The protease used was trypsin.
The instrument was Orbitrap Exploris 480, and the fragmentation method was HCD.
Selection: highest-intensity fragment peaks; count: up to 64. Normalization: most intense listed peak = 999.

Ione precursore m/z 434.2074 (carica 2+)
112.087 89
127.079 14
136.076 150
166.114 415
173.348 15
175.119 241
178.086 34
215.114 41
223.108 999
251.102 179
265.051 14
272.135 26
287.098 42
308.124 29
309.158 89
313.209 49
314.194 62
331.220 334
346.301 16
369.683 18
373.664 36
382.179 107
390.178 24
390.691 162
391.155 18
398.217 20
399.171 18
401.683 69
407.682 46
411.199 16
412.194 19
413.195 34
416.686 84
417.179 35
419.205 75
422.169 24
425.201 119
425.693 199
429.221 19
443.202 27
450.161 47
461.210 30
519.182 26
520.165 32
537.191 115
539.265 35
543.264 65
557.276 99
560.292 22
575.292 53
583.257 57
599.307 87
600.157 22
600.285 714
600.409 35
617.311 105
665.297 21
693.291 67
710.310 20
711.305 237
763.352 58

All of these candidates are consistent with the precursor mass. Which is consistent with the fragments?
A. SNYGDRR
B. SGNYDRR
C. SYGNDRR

Candidate C: SYGNDRR.

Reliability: near certain
Fragment matches: 112.087: immonium R-NH3, 136.076: immonium Y, 175.119: y1, 223.108: a2, 251.102: b2, 272.135: y4-NH3²⁺, 287.098: internal GND, 308.124: b3, 309.158: y5²⁺, 313.209: y2-H2O, 314.194: y2-NH3, 331.220: y2, 382.179: y6-NH3²⁺, 390.691: y6²⁺, 422.169: b4, 425.201: p-H2O²⁺, 425.693: p-NH3²⁺, 429.221: y3-NH3, 443.202: internal GNDR, 450.161: internal YGND, 519.182: b5-H2O, 520.165: b5-NH3, 537.191: b5, 543.264: y4-NH3, 560.292: y4, 599.307: y5-H2O, 600.285: y5-NH3, 617.311: y5, 665.297: a6, 693.291: b6, 763.352: y6-NH3